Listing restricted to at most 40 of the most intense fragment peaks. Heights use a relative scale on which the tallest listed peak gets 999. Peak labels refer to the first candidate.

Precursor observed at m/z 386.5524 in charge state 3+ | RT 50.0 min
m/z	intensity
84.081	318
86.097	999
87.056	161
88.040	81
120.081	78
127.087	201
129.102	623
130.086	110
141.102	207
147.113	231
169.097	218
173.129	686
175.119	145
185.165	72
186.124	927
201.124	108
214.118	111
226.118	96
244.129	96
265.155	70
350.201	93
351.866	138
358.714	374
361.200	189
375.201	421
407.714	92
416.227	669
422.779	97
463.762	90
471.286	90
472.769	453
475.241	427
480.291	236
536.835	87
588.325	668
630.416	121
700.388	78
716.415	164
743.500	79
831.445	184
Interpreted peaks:
| m/z | ion |
|---|---|
| 84.08 | imm K-NH3 |
| 86.10 | imm L/I |
| 87.06 | a1+ |
| 88.04 | imm D |
| 175.12 | y1+ |
| 186.12 | a2+ |
| 214.12 | b2+ |
| 244.13 | DK internal |
| 350.20 | y5-NH3++ |
| 358.71 | y5++ |
| 361.20 | y2+ |
| 407.71 | y6-NH3++ |
| 416.23 | y6++ |
| 463.76 | y7-H2O++ |
| 472.77 | y7++ |
| 475.24 | y3+ |
| 588.33 | y4+ |
| 716.42 | y5+ |
| 831.45 | y6+ |
Match: NVLDKLNWR [99%]
Modifications: none
Elemental formula: C52H84N16O14
Backbone bonds with an ion: 7 of 8
Neutral mass: 1156.635 Da

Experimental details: Organism(s): Maribacter sp. MAR_2009_72. Experimental condition: strain: MAR_2009_72 (DSM 29384); material: cells; medium: HaHa_100V with 0.3 g/L casamino acids; treatment: galactose; dose: 2 g/L; time: harvest at OD600 0.25. Protease: trypsin. Spectra from Q Exactive HF, fragmentation method HCD.